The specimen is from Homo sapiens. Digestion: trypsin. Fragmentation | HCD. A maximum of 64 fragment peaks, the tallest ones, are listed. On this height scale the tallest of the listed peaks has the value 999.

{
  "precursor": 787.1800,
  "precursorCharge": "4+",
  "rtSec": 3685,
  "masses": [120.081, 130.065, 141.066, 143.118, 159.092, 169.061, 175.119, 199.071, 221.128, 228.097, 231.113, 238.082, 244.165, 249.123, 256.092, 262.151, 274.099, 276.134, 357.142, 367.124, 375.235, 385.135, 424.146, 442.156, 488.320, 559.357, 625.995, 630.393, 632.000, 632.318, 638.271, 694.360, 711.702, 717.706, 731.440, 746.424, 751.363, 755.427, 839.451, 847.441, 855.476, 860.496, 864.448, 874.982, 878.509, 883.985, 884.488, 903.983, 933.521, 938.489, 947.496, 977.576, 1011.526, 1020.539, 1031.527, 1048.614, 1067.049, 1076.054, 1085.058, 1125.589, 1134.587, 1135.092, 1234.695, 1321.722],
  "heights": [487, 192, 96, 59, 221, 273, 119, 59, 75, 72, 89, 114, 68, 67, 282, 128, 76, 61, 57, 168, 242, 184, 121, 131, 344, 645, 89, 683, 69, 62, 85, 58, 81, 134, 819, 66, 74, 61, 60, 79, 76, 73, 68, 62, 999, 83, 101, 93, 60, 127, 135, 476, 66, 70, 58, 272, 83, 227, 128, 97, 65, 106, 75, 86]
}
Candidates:
1. [Acetyl]-SGSEGPVLLLLHGGGHSALSWAVFTAAIISR | 0.90
Modified residues: acetylation on the N-terminus | Source protein: Protein phosphatase methylesterase 1 (PPME1, Q9Y570) | Location: 72-102 | Precursor neutral mass: 3144.691 Da
Fragment matches:
ion	m/z
y8	878.509
y7	731.440
y6	630.393
y5	559.357
immonium F	120.081
y9	977.576
y4	488.320
b3-H2O	256.092
b2-H2O	169.061
y10	1048.614
y3	375.235
b22-H2O(2+)	1076.054
immonium W	159.092
b4-H2O	385.135
b20-H2O(2+)	947.496
b5-H2O	442.156
b22(2+)	1085.058
y2	262.151
y1	175.119
b23(2+) isotope	1135.092
b23-H2O(2+)	1125.589
b19-H2O(2+)	903.983
FT-H2O internal	231.113
y12	1321.722
b7-H2O	638.271
b18-H2O(2+)	847.441
FT-CO internal	221.128
y11	1234.695
b8-H2O	751.363
y8-H2O	860.496
b9-H2O	864.448
FT internal	249.123
b23(2+)	1134.587